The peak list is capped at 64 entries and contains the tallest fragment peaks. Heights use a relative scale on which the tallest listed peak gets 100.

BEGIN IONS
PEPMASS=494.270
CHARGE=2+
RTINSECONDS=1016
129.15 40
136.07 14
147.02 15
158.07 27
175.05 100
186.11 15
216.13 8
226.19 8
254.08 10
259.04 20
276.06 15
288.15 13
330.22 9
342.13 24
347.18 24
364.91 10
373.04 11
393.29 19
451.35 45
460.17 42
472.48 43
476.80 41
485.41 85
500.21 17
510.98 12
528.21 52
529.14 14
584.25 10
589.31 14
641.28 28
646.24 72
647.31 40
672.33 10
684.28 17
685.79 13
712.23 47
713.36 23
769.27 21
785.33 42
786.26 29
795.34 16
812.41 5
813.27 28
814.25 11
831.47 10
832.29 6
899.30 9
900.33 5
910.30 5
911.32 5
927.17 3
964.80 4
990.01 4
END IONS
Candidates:
* ANRGEIATR | 99%
Mods: none; Molecular formula: C39H70N16O14; Calculated mass: 986.5257 Da; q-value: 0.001; Observed mass: 986.525 Da; Cleavage: one end was not made by the enzyme; Order taken from the database: A1-N2
Ions assigned:
175.05  y1
276.06  y2
347.18  y3
460.17  y4
589.31  y5
646.24  y6
186.11  b2
342.13  b3
528.21  b5
641.28  b6
712.23  b7
813.27  b8
259.04  y2-NH3
795.34  b8-H2O
500.21  a5
684.28  a7
158.07  a2 or y1-NH3
785.33  y7-NH3 or a8
485.41  precursor-H2O^2
529.14  b5 iso1
647.31  y6 iso1
713.36  b7 iso1
814.25  b8 iso1

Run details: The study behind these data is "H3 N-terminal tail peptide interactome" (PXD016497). This sample is of Xenopus laevis origin. Recorded for this sample: material: egg extract; extract: biotinylated H3.3 N-terminal tail peptide pull-down, streptavidin beads. The protease here was trypsin. Acquisition details: instrument Orbitrap Fusion, fragmentation HCD. Low-resolution MS/MS; allow 0.5 m/z on fragment masses.